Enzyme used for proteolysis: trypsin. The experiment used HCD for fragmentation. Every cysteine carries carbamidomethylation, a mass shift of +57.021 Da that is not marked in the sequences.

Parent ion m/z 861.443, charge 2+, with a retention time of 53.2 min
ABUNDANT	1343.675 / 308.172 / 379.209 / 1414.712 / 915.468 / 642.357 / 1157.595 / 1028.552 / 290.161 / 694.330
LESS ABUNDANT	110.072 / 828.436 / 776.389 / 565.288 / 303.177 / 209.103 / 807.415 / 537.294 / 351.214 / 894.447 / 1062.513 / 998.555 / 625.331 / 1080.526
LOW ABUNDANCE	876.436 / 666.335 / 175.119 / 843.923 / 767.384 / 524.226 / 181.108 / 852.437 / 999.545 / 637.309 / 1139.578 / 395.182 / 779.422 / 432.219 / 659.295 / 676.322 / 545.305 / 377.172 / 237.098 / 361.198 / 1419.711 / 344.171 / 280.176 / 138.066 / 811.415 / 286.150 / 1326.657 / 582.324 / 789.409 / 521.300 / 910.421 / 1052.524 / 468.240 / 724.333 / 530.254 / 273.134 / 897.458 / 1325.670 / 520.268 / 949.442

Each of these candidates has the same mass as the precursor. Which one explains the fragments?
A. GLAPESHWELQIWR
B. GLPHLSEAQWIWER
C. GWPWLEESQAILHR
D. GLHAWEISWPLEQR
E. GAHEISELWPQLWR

Choice D (GLHAWEISWPLEQR). b and y ions matched to peaks: 4 for A, 3 for B, 1 for C, 20 for D and 4 for E.

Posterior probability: 99%
Fragment ions: imm(H) 110.07; y1 175.12; int HA-CO 181.11; int HA 209.10; a3 280.18; y2-NH3 286.15; b3-H2O 290.16; y2 303.18; b3 308.17; a4 351.21; b4-H2O 361.20; b4 379.21; int HAW 395.18; y3 432.22; int HAWE 524.23; a5 537.29; y4 545.31; b5 565.29; y5-NH3 625.33; y5 642.36; a6 666.34; b6-H2O 676.32; b6 694.33; y12-H2O^2 767.38; y12^2 776.39; a7 779.42; b7-H2O 789.41; b7 807.42; y6-NH3 811.42; y6 828.44; prec-H2O^2 852.44; b8-H2O 876.44; b8 894.45; y7-H2O 897.46; y7 915.47; y8 1028.55; a9 1052.52; b9-H2O 1062.51; b9 1080.53; y9-H2O 1139.58; y9 1157.60; y10-H2O 1325.67; y10-NH3 1326.66; y10 1343.68; y11 1414.71; b12 1419.71